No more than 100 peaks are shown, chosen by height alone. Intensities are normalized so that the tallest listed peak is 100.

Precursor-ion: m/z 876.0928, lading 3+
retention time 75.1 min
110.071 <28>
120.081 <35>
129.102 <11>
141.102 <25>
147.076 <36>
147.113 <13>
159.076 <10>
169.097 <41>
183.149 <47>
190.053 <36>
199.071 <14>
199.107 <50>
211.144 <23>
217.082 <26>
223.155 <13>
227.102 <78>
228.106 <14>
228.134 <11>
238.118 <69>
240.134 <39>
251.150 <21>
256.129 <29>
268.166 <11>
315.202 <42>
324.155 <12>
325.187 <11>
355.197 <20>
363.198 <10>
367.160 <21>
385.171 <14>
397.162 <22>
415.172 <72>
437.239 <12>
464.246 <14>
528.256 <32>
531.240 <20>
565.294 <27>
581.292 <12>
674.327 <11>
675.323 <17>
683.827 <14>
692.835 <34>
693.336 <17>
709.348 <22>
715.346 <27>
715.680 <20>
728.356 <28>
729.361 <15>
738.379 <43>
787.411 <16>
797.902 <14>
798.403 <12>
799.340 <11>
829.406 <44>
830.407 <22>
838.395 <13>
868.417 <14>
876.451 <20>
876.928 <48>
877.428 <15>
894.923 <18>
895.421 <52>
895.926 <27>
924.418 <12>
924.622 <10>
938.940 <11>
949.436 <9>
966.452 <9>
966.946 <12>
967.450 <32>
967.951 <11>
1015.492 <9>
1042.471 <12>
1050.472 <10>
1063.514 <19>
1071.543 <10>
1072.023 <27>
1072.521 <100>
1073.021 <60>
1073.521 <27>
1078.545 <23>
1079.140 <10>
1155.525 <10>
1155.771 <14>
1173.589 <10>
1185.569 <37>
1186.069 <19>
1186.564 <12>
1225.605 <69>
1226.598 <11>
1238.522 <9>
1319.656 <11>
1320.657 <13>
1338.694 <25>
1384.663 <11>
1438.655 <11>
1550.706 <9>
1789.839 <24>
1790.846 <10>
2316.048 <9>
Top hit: ASVPEPIGSPAADDFTK[GG]TYTTSTR, near certain
Mods: a diglycine remnant of ubiquitin on K17 | Chemical formula: C113H176N30O42 | Explained intensity: 25% | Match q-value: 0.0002 | From protein: Endoplasmic reticulum protein EP58, contains filamin rod domain and KDEL motif (A0A0F7SLZ7) | Protein positions: 6-29 | Species: Phaffia rhodozyma
Assignments: 1225.605: y22-H2O++, 238.118: int(SPA-H2O), 829.406: y7, 240.134: b3-H2O, 120.081: immonium F, 256.129: int(SPA), 728.356: y6, 565.294: y5, 1072.023: y19++, 830.407: y7 isotope, 355.197: b4, 1063.514: y19-NH3++, 894.923: y15++, 729.361: y6 isotope, 464.246: y4, 1320.657: y10 isotope, 437.239: int(PEPI), 966.946: y17++, 324.155: int(PEP), 581.292: b6, 1319.656: y10, 268.166: int(PIG), 159.076: b2, 363.198: y3, 1071.543: y8

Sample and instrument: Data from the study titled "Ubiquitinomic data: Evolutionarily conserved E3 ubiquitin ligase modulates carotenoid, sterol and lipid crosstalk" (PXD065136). Origin (species): Phaffia rhodozyma. Experimental condition: strain: CBS 6938; genotype: wild type; material: cells; time: 12 h culture; extract: K-ε-GG ubiquitin remnant peptide enrichment. Digest: trypsin. The mass spectrometer used was Q Exactive HF-X, with HCD as the fragmentation method.